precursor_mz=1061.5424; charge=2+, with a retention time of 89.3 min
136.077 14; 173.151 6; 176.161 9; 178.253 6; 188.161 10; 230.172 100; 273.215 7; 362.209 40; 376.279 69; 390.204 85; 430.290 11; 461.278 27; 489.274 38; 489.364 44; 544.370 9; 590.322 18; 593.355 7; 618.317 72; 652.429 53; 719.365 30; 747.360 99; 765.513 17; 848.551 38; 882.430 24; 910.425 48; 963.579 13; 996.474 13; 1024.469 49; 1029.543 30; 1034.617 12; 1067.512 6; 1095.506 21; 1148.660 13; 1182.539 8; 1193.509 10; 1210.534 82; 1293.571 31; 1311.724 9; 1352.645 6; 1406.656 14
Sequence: (+229.16)-C(+57.02)VEEYNADM(+15.99)IYLK(+229.16)
Est. probability: 99%
Modifications: a TMT 6/10/11-plex tag on the N-terminus, carbamidomethylation on C1, oxidation on M9 and a TMT 6/10/11-plex tag on K13; Bonds covered: 12 of 12; Protein match: CO dehydrogenase/acetyl-CoA synthase delta subunit, TIM barrel (Dhaf_2793, B8FX98); Protein's organism: Desulfitobacterium hafniense; Observed mass: 2121.070 Da
Peak annotations: whole tag at 230.172, b4 at 747.360, b1 at 390.204, b8 at 1210.534, b3 at 618.317, y1 at 376.279, y3 at 652.429, b6 at 1024.469, b5 at 910.425, y2 at 489.364, a1 at 362.209, b2 at 489.274, y5-64 at 848.551, b9-64 at 1293.571, a4 at 719.365, p-64^2 at 1029.543, a2 at 461.278, a5 at 882.430, b7 at 1095.506, a3 at 590.322, y4 at 765.513, Y immonium at 136.077, b10-64 at 1406.656, y6-64 at 963.579, a6 at 996.474, y8-64 at 1148.660, y7-64 at 1034.617, b8-17 at 1193.509, y9-64 at 1311.724, a8 at 1182.539, a7 at 1067.512

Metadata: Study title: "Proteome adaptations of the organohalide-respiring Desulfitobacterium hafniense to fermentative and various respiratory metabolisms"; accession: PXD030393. The sample derives from Desulfitobacterium hafniense DCB-2. Sample conditions: strain: DCB-2; material: cells; extract: OFF-Gel peptide fraction; fraction: 01. Digestion was done with trypsin. Acquisition details: instrument Orbitrap Fusion Lumos, fragmentation HCD.